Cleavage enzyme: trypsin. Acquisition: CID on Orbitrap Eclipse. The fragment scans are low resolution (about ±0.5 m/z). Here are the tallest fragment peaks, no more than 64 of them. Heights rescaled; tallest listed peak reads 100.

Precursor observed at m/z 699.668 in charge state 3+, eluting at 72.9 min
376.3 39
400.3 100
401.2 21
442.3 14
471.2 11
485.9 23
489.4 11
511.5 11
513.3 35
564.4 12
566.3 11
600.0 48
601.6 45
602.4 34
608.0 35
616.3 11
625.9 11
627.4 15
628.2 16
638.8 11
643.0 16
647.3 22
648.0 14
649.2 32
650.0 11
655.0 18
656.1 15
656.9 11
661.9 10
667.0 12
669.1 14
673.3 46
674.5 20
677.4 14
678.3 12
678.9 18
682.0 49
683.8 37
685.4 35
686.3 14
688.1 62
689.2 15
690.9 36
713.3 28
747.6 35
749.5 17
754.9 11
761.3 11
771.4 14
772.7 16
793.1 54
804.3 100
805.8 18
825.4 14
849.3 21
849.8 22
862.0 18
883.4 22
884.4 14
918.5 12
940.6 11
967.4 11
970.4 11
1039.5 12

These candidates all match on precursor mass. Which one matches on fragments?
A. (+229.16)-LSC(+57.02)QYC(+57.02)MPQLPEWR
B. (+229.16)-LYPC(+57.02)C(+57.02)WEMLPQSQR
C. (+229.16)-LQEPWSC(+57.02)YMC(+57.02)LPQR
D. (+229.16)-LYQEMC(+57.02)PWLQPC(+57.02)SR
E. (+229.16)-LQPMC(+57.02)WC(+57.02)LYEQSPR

Candidate C, (+229.16)-LQEPWSC(+57.02)YMC(+57.02)LPQR.

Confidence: very strong
Ion assignments: 804.3: y6, 400.3: y3, 793.1: b10(2+), 673.3: y5, 513.3: y4, 608.0: y9(2+), 647.3: b8(2+), 883.4: b5, 401.2: y3 iso1, 849.3: b11(2+), 674.5: y5 iso1, 749.5: y11(2+), 884.4: b5 iso1, 564.4: y8(2+), 967.4: y7, 970.4: b6